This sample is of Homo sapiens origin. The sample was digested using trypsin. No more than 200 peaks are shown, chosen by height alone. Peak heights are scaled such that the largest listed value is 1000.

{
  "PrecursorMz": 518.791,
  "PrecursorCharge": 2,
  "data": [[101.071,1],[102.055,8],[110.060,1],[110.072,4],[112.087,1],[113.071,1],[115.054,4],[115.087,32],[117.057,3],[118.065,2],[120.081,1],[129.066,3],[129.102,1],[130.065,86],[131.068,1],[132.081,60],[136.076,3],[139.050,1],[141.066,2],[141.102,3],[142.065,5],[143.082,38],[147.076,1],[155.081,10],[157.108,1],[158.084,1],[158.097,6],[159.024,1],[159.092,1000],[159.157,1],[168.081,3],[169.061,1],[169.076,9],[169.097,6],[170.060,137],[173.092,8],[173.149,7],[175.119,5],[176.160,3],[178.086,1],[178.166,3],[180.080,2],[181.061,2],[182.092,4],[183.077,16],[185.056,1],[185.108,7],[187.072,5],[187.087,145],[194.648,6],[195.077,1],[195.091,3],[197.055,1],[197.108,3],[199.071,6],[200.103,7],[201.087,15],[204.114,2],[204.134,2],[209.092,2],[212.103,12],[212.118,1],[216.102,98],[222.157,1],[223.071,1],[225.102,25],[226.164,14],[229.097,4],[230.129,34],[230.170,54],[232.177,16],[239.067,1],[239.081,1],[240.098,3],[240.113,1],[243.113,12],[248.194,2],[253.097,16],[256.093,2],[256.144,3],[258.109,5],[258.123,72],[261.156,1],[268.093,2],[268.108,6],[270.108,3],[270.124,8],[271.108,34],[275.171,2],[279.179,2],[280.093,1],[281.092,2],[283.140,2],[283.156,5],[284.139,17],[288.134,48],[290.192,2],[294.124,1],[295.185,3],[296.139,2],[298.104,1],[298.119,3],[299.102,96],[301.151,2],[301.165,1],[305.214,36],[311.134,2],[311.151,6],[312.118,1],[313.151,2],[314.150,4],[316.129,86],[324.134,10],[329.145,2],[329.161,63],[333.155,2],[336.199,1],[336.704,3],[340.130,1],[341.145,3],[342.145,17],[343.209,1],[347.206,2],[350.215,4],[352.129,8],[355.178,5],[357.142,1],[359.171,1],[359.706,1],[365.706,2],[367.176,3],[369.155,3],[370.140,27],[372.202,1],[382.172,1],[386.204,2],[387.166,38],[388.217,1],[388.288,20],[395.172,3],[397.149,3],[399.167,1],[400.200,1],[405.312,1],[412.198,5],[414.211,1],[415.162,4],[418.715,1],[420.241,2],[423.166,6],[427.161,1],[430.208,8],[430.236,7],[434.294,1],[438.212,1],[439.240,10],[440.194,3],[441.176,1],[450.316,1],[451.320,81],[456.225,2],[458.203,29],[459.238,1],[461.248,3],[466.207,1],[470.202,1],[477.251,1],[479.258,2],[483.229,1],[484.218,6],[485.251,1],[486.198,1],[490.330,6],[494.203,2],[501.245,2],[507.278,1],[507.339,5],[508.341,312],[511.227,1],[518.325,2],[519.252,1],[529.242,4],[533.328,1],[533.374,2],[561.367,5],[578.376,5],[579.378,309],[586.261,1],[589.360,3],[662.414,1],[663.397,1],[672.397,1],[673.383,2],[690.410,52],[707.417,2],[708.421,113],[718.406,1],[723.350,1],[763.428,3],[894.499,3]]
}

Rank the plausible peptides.
1. AAWEAGK(tmtpro) [0.98]

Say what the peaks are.
- 101.07: internal-AG-CO
- 102.06: Imm-E
- 115.09: a2
- 129.07: internal-AG
- 143.08: b2
- 159.09: Imm-W
- 173.09: internal-EA-CO
- 183.08: internal-EA-H2O
- 201.09: internal-EA
- 230.13: internal-AW-CO
- 240.10: internal-EAG-H2O
- 258.11: internal-EAG
- 258.12: internal-AW
- 288.13: internal-WE-CO
- 298.12: internal-WE-H2O
- 301.17: a3
- 305.21: tag ion
- 311.15: b3-H2O
- 316.13: internal-WE
- 329.16: b3
- 369.16: internal-AWE-H2O
- 387.17: internal-AWE
- 430.21: a4
- 434.29: y1-NH3
- 439.24: y5-NH3++
- 440.19: b4-H2O
- 451.32: y1
- 458.20: b4
- 490.33: y2-H2O
- 501.25: a5
- 508.34: y2
- 511.23: b5-H2O
- 529.24: b5
- 561.37: y3-H2O
- 579.38: y3
- 586.26: b6
- 690.41: y4-H2O
- 708.42: y4
- 894.50: y5

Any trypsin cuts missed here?
No, none.

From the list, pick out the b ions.
b2, b3, b4, b5 and b6.

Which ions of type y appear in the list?
y1, y2, y3, y4 and y5.

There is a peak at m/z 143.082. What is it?
m/z 143.082: b2, the first 2 residues (AA), charge 1+.